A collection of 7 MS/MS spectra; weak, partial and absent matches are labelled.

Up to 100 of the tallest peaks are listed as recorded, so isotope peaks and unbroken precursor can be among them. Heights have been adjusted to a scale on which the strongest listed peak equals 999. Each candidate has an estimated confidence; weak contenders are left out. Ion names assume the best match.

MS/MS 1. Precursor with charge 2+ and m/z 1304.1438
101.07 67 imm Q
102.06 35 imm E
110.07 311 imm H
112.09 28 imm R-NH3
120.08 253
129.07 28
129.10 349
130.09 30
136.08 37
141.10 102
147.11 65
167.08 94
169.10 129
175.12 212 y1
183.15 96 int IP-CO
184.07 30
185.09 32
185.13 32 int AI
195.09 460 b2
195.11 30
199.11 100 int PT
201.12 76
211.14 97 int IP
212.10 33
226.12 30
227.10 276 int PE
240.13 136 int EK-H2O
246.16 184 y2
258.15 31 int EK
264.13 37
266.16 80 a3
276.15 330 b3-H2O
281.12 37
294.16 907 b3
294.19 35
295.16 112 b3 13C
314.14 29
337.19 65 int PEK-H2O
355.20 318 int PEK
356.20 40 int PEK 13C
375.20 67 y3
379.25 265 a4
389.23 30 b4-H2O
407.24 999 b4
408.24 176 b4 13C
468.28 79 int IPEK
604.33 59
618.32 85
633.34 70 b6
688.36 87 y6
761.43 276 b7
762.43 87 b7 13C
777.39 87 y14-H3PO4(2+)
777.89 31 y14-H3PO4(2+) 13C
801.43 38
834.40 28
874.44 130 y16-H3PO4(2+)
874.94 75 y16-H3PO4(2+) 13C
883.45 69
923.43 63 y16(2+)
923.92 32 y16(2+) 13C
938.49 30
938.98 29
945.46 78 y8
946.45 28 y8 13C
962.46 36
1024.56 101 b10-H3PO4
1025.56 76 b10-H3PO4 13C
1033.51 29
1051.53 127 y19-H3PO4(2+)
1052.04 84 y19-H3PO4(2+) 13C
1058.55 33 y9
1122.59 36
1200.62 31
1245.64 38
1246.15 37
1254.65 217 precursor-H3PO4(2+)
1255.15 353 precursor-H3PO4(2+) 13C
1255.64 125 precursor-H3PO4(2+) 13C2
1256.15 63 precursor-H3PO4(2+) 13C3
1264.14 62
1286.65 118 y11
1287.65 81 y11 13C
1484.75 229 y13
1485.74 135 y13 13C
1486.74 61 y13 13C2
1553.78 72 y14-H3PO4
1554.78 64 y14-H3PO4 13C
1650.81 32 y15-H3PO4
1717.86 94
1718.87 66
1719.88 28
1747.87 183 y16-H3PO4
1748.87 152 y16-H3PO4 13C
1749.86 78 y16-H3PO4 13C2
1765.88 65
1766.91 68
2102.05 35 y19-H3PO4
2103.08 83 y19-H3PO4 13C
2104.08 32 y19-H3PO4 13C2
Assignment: HGVIPEKPPS(+79.97)PTPMIQEAIEEAR as its M+1 isotope 98%

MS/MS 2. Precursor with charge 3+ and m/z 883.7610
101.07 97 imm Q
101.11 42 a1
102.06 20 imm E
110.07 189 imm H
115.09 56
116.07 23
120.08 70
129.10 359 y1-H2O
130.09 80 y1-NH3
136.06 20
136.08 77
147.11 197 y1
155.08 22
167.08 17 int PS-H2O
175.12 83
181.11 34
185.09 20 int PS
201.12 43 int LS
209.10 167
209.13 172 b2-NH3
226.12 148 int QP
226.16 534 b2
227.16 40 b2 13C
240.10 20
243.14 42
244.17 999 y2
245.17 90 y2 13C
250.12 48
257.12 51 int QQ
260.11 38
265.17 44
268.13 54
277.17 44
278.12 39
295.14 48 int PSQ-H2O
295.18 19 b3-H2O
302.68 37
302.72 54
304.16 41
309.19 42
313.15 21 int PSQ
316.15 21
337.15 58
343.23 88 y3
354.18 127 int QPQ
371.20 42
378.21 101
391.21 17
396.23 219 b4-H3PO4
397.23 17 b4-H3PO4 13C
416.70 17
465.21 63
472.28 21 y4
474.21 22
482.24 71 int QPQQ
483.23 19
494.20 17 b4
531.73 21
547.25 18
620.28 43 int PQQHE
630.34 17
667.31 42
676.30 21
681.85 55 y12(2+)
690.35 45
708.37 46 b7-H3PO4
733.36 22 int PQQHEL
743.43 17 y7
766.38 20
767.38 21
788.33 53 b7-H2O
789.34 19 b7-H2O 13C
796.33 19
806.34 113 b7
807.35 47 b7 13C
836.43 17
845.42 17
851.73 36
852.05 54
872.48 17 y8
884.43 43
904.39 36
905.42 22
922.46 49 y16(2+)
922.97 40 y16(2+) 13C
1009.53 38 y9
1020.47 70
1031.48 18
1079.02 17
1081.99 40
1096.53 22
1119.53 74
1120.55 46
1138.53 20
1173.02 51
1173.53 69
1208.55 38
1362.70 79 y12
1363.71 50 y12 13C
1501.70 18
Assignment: KPST(+79.97)PSQPQQQPQQHELSAEVPK 55%; alternatively KPS(+79.97)TPSQPQQQPQQHELSAEVPK 40%
The fragments leave the site open.

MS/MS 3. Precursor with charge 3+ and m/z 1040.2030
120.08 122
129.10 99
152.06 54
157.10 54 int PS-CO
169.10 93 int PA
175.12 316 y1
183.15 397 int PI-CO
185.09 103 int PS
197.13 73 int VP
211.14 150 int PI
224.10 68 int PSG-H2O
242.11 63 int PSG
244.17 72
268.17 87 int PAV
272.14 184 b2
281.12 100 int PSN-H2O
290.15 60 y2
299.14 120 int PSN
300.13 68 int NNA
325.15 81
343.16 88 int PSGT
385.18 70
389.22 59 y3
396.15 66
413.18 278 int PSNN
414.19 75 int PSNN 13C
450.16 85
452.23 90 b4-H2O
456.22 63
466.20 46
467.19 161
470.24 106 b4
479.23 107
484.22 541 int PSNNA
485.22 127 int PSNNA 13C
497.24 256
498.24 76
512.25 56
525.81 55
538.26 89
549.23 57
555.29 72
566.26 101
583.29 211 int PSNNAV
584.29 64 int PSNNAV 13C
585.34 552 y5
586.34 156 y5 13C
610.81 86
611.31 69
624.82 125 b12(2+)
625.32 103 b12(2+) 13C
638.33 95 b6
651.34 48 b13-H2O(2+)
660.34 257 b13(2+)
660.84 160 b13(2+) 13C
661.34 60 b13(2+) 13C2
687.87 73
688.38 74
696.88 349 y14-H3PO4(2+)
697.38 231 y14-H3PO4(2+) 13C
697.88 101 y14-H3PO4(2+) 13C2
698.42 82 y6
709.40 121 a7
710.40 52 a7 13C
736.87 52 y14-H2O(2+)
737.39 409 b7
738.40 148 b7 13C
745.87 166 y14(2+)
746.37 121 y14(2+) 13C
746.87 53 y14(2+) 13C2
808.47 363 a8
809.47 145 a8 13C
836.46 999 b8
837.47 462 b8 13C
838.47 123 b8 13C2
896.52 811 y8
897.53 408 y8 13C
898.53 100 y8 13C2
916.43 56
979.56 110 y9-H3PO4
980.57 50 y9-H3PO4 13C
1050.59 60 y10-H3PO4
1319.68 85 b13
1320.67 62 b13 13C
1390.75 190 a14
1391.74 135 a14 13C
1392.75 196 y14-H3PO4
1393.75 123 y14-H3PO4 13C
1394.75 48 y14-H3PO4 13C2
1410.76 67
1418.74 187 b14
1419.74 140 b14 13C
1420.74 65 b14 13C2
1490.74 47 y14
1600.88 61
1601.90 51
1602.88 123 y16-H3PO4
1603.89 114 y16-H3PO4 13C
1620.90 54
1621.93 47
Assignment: RDPTPAVVPSNNAVPIPSGTAT(+79.97)PTLPVVDR 80%; alternatively RDPTPAVVPSNNAVPIPSGT(+79.97)ATPTLPVVDR 10%; alternatively RDPTPAVVPSNNAVPIPS(+79.97)GTATPTLPVVDR 10%
The fragments leave the site open.

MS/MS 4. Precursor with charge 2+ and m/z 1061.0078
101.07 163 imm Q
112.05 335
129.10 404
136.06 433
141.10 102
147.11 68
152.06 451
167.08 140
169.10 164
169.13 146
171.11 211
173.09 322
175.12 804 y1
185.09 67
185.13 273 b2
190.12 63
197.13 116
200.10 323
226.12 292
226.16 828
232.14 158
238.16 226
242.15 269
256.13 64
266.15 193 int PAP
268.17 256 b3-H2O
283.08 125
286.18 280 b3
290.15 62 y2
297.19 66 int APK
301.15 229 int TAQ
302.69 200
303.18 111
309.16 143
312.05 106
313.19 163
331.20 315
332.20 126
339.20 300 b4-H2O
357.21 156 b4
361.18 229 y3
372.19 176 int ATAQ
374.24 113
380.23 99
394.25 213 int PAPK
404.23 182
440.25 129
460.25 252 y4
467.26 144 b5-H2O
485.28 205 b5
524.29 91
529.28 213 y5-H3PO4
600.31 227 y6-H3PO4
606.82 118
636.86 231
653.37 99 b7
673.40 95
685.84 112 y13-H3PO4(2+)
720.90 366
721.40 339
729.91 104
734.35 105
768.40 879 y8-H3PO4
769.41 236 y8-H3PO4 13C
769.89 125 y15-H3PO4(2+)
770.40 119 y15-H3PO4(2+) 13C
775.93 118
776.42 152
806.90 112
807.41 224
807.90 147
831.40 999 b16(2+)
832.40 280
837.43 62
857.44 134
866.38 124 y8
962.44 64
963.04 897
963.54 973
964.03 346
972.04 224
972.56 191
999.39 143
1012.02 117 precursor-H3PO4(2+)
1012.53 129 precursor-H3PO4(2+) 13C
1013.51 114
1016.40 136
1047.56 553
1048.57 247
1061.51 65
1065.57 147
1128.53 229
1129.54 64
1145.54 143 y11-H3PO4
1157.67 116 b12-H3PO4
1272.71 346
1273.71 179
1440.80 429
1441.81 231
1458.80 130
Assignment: IATAQPAPKPIS(+79.97)PAAS(+79.97)VADR 99%

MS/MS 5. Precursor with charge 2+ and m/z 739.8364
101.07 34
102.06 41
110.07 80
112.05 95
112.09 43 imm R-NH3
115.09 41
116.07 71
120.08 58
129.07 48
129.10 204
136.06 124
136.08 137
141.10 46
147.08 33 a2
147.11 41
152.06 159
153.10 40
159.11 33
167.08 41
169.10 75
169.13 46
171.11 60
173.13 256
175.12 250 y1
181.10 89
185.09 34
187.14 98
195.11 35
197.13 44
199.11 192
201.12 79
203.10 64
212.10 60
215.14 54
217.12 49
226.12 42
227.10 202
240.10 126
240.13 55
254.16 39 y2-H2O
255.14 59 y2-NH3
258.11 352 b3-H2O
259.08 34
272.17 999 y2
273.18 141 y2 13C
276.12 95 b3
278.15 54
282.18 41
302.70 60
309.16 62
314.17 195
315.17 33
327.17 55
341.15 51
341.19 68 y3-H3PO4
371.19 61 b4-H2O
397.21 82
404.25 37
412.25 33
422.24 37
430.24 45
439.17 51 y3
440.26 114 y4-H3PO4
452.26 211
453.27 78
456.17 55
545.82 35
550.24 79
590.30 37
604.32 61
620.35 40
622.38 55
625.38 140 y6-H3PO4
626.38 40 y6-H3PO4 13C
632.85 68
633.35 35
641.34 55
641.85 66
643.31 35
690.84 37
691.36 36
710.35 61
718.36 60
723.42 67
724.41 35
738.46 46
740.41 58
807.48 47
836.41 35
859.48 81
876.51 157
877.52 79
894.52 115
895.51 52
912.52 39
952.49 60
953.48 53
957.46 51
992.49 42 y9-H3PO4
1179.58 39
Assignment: SSTLS(+79.97)SLGKVS(+79.97)PR 55%; alternatively SSTLSS(+79.97)LGKVS(+79.97)PR 40%
The fragments leave the site open.

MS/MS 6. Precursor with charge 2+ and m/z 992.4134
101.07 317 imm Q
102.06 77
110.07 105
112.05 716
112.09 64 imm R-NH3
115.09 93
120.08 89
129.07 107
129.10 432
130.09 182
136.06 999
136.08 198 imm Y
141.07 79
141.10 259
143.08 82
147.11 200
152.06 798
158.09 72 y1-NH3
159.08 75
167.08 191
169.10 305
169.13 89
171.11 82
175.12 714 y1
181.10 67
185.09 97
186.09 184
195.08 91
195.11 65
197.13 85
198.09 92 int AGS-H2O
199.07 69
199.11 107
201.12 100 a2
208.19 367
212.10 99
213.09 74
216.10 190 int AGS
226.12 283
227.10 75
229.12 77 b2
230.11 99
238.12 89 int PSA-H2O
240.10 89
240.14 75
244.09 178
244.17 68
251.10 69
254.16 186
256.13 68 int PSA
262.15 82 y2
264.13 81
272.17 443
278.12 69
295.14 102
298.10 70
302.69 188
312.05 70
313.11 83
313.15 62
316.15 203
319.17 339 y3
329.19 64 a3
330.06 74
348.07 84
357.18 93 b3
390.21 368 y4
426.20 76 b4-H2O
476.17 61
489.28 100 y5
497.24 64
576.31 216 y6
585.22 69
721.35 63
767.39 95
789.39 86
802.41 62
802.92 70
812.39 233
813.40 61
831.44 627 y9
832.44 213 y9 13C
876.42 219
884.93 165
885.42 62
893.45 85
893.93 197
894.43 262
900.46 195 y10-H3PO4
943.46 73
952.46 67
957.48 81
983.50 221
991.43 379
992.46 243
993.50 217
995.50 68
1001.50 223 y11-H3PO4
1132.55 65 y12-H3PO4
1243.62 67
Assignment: IDQSYM(+15.99)MTS(+79.97)PSASVAGSR 80%; alternatively IDQSYMM(+15.99)TS(+79.97)PSASVAGSR 15%
The fragments leave the site open.

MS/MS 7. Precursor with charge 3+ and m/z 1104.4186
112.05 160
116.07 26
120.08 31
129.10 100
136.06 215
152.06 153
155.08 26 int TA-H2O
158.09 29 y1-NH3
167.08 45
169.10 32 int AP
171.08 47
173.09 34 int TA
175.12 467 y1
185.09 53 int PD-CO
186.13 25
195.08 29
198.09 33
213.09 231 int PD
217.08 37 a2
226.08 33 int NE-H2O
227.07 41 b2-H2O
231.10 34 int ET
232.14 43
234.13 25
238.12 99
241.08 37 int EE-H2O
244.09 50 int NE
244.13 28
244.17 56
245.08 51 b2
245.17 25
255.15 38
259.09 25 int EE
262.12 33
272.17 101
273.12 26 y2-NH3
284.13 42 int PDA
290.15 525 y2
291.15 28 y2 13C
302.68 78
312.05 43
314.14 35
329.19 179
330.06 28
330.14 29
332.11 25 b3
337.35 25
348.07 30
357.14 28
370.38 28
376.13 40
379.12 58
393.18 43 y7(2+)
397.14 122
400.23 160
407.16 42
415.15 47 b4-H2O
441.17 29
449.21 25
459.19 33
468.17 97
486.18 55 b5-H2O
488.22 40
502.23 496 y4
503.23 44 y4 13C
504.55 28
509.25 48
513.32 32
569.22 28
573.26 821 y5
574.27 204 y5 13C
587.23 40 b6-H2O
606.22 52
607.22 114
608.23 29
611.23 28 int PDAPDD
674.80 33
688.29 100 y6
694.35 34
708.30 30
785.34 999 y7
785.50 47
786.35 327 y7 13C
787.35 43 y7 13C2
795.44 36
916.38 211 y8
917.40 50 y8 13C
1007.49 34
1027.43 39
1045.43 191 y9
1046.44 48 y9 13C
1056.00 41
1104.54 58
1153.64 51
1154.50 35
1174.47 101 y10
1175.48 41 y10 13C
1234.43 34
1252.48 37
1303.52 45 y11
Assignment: EDSTATGSKETT(+79.97)PDVGS(+79.97)ANEEEMPDAPDDR 35%; alternatively EDSTATGSKET(+79.97)TPDVGS(+79.97)ANEEEMPDAPDDR 15%; alternatively EDSTATGSKET(+79.97)T(+79.97)PDVGSANEEEMPDAPDDR 15%; alternatively something else 35%
The fragments leave the site open.

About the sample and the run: Organism of origin: Neurospora crassa. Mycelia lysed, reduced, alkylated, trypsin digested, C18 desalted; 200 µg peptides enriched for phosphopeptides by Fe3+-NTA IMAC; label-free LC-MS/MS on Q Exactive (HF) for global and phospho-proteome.